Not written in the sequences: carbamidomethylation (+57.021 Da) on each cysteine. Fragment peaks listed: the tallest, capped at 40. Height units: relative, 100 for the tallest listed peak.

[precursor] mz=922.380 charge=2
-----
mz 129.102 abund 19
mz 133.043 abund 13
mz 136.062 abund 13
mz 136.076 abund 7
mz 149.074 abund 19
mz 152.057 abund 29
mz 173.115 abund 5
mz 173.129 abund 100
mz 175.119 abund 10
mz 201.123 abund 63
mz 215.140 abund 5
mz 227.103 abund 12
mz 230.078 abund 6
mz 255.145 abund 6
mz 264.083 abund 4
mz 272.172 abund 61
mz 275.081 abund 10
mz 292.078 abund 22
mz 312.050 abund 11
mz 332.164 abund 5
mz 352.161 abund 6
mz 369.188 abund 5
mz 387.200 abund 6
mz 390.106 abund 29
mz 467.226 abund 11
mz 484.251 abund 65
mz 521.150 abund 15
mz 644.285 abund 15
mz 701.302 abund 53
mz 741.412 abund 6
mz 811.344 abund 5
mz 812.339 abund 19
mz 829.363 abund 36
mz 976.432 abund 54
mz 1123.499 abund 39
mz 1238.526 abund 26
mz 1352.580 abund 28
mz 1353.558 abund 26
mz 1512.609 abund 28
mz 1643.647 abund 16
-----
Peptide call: TVMCNDFFQGCPDRP
Assignment confidence: firm
Modified residues: only the fixed ones | Chemical formula: C77H114N22O25S3 | Monoisotopic mass: 1842.7488 Da | Share of listed intensity explained: 81% | Backbone bonds with an ion: 12 of 14
Annotation:
-----
mz 129.102 abund 19 [?]
mz 133.043 abund 13 [immonium C(cam)]
mz 136.062 abund 13 [?]
mz 136.076 abund 7 [?]
mz 149.074 abund 19 [?]
mz 152.057 abund 29 [?]
mz 173.115 abund 5 [?]
mz 173.129 abund 100 [a(2)]
mz 175.119 abund 10 [?]
mz 201.123 abund 63 [b(2)]
mz 215.140 abund 5 [?]
mz 227.103 abund 12 [?]
mz 230.078 abund 6 [int(ND)]
mz 255.145 abund 6 [y(2)-NH3]
mz 264.083 abund 4 [int(MC-CO)]
mz 272.172 abund 61 [y(2)]
mz 275.081 abund 10 [int(CN)]
mz 292.078 abund 22 [int(MC)]
mz 312.050 abund 11 [?]
mz 332.164 abund 5 [b(3)]
mz 352.161 abund 6 [?]
mz 369.188 abund 5 [y(3)-H2O]
mz 387.200 abund 6 [y(3)]
mz 390.106 abund 29 [int(CND)]
mz 467.226 abund 11 [y(4)-NH3]
mz 484.251 abund 65 [y(4)]
mz 521.150 abund 15 [int(MCND)]
mz 644.285 abund 15 [y(5)]
mz 701.302 abund 53 [y(6)]
mz 741.412 abund 6 [?]
mz 811.344 abund 5 [?]
mz 812.339 abund 19 [y(7)-NH3]
mz 829.363 abund 36 [y(7)]
mz 976.432 abund 54 [y(8)]
mz 1123.499 abund 39 [y(9)]
mz 1238.526 abund 26 [y(10)]
mz 1352.580 abund 28 [y(11)]
mz 1353.558 abund 26 [?]
mz 1512.609 abund 28 [y(12)]
mz 1643.647 abund 16 [y(13)]
-----

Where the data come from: This one is from Homo sapiens. Frag. method: HCD.